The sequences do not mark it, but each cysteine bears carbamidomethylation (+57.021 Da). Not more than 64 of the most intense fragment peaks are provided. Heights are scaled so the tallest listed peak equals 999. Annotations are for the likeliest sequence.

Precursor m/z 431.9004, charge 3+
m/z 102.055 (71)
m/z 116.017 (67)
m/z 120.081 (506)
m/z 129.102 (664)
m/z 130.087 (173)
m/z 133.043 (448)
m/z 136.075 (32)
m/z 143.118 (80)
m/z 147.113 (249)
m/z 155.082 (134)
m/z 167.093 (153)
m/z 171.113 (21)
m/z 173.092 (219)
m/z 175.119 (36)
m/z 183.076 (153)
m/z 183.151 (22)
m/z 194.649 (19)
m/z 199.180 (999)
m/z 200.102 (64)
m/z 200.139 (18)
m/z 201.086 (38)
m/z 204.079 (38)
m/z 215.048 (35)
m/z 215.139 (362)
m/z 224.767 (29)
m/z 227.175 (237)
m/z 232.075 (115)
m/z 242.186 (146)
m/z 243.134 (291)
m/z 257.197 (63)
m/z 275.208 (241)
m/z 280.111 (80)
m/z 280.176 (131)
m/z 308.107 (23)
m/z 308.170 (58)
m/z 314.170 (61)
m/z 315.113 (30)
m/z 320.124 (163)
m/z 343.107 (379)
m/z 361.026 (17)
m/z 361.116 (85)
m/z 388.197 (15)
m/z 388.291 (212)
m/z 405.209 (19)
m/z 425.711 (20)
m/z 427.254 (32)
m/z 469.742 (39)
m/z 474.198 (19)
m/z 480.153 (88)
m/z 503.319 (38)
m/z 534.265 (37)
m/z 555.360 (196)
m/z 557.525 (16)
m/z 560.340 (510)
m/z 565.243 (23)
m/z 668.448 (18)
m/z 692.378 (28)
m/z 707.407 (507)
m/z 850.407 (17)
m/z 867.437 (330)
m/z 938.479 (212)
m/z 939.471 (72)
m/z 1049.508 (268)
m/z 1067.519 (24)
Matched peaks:
mz,ion
102.055,imm. E
120.081,imm. F
129.102,y1-H2O
130.087,y1-NH3
133.043,imm. C(cam)
147.113,y1
173.092,internal EA-CO
183.076,internal EA-H2O
194.649,y3(2+)
199.180,a2
201.086,internal EA
204.079,internal AC-CO
215.139,internal LE-CO
227.175,b2
232.075,internal AC
242.186,internal LK
243.134,internal LE
257.197,y2-H2O
275.208,y2
280.111,internal CF-CO
308.107,internal CF
314.170,internal LEA
320.124,internal FGD
343.107,internal EAC-H2O
361.116,internal EAC
388.291,y3
425.711,y7-NH3(2+)
427.254,b4
469.742,y8(2+)
474.198,internal LEAC
480.153,internal CFGD
503.319,y4
534.265,y9(2+)
560.340,y5
707.407,y6
850.407,y7-NH3
867.437,y7
938.479,y8
1049.508,y9-H2O
1067.519,y9
Peptide matches:
1. LLEACFGDLKK | 0.99
Modified residues: only the fixed ones | Formula: C58H96N14O17S | Calculated monoisotopic mass: 1292.6799 Da | Mass error: -0.4 ppm | Bond coverage: 9 of 10 | Source protein: Malate dehydrogenase (BJF96_g5591, A0A2J8CJ05) | Location: 310-320 | Neutral mass: 1292.679 Da

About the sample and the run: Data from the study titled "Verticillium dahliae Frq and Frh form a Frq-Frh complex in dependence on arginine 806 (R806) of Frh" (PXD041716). Sample species: Verticillium dahliae JR2. Recorded for this sample: strain: JR2; material: mycelium; medium: simulated xylem medium; time: 2 days; extract: GFP pull-down eluate. Enzyme: trypsin. Run on Q Exactive HF. Peaks come from MaxQuant's processed lists, in which most multiply charged fragments are given as 1+.